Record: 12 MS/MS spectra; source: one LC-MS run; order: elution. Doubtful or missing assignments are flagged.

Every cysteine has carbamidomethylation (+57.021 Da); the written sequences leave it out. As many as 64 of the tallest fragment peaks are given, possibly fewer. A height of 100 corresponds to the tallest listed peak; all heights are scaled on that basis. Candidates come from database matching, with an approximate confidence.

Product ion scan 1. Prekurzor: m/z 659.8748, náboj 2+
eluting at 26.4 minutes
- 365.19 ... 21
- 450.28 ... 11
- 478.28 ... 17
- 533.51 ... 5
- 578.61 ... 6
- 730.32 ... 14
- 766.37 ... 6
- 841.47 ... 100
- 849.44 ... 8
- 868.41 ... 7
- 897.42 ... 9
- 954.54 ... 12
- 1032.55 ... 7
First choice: IGGHLPGVHYIR, probability 60%; or something else, probability 40%
Peaks accounted for: {"841.47": "y7", "954.54": "y8 +L", "365.19": "b4", "478.28": "b5 +L"}

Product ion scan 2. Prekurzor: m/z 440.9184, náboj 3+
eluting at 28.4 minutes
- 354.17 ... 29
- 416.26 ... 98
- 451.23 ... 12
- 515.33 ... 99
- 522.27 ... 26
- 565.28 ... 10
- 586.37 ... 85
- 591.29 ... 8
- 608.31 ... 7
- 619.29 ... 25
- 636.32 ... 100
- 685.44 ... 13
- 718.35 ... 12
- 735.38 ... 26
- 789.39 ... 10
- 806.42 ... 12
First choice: APGGAPANVAVGIAR, probability 90%
Peaks accounted for: {"416.26": "y4", "515.33": "y5 +V", "586.37": "y6 +A", "685.44": "y7 +V", "451.23": "b6", "522.27": "b7 +A", "636.32": "b8 +N", "735.38": "b9 +V", "806.42": "b10 +A", "619.29": "b8-NH3", "718.35": "b9-NH3", "789.39": "b10-NH3", "608.31": "a8"}

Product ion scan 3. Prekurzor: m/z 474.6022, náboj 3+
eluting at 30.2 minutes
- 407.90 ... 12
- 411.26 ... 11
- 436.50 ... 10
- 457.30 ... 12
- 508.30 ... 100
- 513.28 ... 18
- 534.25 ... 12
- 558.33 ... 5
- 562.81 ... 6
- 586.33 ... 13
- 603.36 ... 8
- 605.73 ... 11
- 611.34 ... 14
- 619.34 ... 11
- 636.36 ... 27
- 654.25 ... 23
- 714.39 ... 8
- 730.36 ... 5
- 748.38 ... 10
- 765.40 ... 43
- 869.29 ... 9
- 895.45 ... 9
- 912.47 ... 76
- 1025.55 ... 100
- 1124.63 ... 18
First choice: VTPVLFEQPVHR, probability 99%
Peaks accounted for: {"508.30": "y4", "636.36": "y5 +Q", "765.40": "y6 +E", "912.47": "y7 +F", "1025.55": "y8 +L", "513.28": "y8²⁺", "1124.63": "y9 +V", "562.81": "y9²⁺", "611.34": "y10²⁺ +P", "407.90": "y10³⁺", "619.34": "y5-NH3", "748.38": "y6-NH3", "895.45": "y7-NH3", "586.33": "int. PVLFE", "714.39": "int. PVLFEQ"}

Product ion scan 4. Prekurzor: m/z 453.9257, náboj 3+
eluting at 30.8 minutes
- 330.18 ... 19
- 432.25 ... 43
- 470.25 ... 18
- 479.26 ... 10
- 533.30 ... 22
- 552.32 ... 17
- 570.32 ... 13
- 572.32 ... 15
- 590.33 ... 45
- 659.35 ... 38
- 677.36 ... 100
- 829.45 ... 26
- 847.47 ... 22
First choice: VATIQGLSGTGSLR, probability 90%
Peaks accounted for: {"432.25": "y4", "533.30": "y5 +T", "590.33": "y6 +G", "677.36": "y7 +S", "847.47": "y9 +GL", "570.32": "b6", "572.32": "y6-H2O", "659.35": "y7-H2O", "330.18": "y7-H2O²⁺", "829.45": "y9-H2O", "479.26": "y10-H2O²⁺", "552.32": "b6-H2O"}

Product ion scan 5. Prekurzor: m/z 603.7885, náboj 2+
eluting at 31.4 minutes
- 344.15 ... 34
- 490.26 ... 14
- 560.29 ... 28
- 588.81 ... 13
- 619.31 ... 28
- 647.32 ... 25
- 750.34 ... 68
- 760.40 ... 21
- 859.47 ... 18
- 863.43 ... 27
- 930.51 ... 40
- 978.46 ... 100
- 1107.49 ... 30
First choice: VEDIMESVER, probability 99%
Peaks accounted for: {"490.26": "y4", "619.31": "y5 +E", "750.34": "y6 +M", "863.43": "y7 +I", "978.46": "y8 +D", "1107.49": "y9 +E", "344.15": "b3 +VED"}

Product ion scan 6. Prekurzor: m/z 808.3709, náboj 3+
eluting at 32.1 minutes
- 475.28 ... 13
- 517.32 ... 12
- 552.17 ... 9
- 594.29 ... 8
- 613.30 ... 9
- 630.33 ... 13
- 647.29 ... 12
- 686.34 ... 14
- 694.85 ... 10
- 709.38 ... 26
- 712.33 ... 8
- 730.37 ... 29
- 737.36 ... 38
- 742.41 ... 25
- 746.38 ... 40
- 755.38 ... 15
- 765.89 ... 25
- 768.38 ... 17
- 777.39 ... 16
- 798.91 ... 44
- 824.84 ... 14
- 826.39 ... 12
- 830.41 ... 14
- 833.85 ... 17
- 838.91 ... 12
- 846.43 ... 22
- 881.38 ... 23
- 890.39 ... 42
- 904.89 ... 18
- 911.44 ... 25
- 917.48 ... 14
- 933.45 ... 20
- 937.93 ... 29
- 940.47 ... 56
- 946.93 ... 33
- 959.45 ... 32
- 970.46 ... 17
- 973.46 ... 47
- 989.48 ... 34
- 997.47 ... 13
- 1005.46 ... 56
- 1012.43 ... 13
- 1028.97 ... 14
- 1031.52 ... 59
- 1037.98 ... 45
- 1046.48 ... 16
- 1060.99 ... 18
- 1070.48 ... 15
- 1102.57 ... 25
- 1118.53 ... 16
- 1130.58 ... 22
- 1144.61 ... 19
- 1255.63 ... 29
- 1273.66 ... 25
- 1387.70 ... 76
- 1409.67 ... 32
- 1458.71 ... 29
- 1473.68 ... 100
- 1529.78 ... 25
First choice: AGGVEADM(ox)M(ox)AANELNAHSFLQSK, probability 99%
Peaks accounted for: {"475.28": "y4", "709.38": "y6 +SF", "846.43": "y7 +H", "917.48": "y8 +A", "1031.52": "y9 +N", "1144.61": "y10 +L", "1273.66": "y11 +E", "1387.70": "y12 +N", "1458.71": "y13 +A", "1529.78": "y14 +A", "838.91": "y15²⁺ +M(ox)", "1005.46": "y18²⁺ +ADM(ox)", "1255.63": "y11-H2O", "830.41": "y15-NH3²⁺", "973.46": "y18-CH4SO²⁺", "1060.99": "y19-H2O²⁺"}

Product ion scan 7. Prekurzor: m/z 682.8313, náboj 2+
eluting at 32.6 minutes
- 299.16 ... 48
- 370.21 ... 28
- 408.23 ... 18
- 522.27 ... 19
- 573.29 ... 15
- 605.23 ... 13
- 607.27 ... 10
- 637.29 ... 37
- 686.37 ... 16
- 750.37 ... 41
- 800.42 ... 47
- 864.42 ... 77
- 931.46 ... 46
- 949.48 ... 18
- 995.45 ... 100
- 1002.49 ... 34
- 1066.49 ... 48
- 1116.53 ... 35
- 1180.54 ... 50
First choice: ALNAMNLDM(ox)DIK, probability 99%
Peaks accounted for: {"522.27": "y4", "637.29": "y5 +D", "750.37": "y6 +L", "864.42": "y7 +N", "995.45": "y8 +M", "1066.49": "y9 +A", "1180.54": "y10 +N", "370.21": "b4", "573.29": "y5-CH4SO", "686.37": "y6-CH4SO", "800.42": "y7-CH4SO", "931.46": "y8-CH4SO", "1002.49": "y9-CH4SO", "1116.53": "y10-CH4SO"}

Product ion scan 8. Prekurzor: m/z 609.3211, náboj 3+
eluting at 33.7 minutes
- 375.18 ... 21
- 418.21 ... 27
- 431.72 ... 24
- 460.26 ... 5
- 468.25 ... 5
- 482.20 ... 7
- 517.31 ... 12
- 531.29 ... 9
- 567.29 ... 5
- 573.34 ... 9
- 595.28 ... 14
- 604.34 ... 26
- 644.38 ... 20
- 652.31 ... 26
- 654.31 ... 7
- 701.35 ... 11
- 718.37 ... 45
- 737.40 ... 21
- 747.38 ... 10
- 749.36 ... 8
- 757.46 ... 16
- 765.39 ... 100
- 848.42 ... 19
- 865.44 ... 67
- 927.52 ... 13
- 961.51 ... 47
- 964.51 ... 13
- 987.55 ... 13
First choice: GGTEHLGLPVFNSVAEAK, probability 99%
Peaks accounted for: {"517.31": "y5", "604.34": "y6 +S", "718.37": "y7 +N", "865.44": "y8 +F", "964.51": "y9 +V", "482.20": "b5", "595.28": "b6 +L", "652.31": "b7 +G", "765.39": "b8 +L", "431.72": "b9²⁺ +P", "961.51": "b10 +V", "701.35": "y7-NH3", "848.42": "y8-NH3", "747.38": "b8-H2O", "567.29": "a6", "737.40": "a8"}

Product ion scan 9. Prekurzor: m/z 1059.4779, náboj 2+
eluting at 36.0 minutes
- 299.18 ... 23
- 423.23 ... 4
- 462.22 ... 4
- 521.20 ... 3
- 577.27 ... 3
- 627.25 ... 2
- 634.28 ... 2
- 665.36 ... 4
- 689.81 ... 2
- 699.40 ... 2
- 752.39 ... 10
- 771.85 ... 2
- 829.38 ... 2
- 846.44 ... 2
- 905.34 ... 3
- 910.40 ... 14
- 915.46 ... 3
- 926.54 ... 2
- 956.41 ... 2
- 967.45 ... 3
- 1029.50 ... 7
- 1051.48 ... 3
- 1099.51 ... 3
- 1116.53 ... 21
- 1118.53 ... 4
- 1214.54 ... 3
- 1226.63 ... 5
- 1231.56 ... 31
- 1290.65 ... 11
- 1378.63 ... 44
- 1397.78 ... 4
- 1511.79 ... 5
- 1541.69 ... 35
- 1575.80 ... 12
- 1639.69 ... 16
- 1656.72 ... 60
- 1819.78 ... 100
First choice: NAIYDYFDSNYSNKFEK, probability 99%
Peaks accounted for: {"423.23": "y3 +FEK", "665.36": "y5 +NK", "752.39": "y6 +S", "915.46": "y7 +Y", "1029.50": "y8 +N", "1116.53": "y9 +S", "1231.56": "y10 +D", "1378.63": "y11 +F", "689.81": "y11²⁺", "1541.69": "y12 +Y", "1656.72": "y13 +D", "1819.78": "y14 +Y", "910.40": "y14²⁺", "577.27": "b5", "1099.51": "y9-NH3", "1214.54": "y10-NH3", "1639.69": "y13-NH3"}

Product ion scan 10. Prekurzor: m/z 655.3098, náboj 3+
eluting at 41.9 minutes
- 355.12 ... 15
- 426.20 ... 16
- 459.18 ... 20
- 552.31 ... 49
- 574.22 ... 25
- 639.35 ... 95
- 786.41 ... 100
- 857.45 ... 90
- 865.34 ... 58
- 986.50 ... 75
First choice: FGSPTMEDIEAFSTIYR, probability 90%
Peaks accounted for: {"552.31": "y4", "639.35": "y5 +S", "786.41": "y6 +F", "857.45": "y7 +A", "986.50": "y8 +E", "865.34": "b8", "574.22": "int. PTMED"}

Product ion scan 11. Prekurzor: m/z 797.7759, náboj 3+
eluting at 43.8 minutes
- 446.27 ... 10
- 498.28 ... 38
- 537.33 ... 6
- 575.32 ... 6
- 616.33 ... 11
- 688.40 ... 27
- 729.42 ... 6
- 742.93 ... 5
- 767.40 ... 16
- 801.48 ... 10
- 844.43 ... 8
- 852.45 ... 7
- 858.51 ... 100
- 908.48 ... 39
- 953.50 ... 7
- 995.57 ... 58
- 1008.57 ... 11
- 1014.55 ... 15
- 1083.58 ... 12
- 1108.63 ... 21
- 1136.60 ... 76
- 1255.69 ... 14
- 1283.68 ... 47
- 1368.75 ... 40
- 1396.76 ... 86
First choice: LLPRPESDVEFLHGILESIAR, probability 90%
Peaks accounted for: {"446.27": "y4", "575.32": "y5 +E", "688.40": "y6 +L", "801.48": "y7 +I", "858.51": "y8 +G", "995.57": "y9 +H", "498.28": "y9²⁺", "1108.63": "y10 +L", "1255.69": "y11 +F", "908.48": "b8", "1136.60": "b10 +VE", "1283.68": "b11 +F", "1396.76": "b12 +L", "767.40": "b13²⁺ +H", "852.45": "b15²⁺ +GI", "1368.75": "a12"}

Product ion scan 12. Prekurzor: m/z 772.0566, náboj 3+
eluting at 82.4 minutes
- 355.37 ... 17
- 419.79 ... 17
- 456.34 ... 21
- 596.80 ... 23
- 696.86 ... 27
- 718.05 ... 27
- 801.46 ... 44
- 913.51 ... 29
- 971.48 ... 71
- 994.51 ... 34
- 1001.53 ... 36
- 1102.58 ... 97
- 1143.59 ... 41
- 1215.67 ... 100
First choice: SATISVDDFYLTAEGQAELRK, probability 90%
Peaks accounted for: {"801.46": "y7", "1001.53": "y9 +AE", "1102.58": "y10 +T", "1215.67": "y11 +L", "971.48": "y17²⁺"}

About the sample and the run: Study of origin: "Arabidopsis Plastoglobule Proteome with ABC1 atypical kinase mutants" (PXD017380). Taxon: Arabidopsis thaliana. The sample: strain: Col-0; time: 2.5 weeks growth; medium: soil, 16 hour photoperiod. The digesting enzyme was trypsin. The peptides were measured on Q Exactive.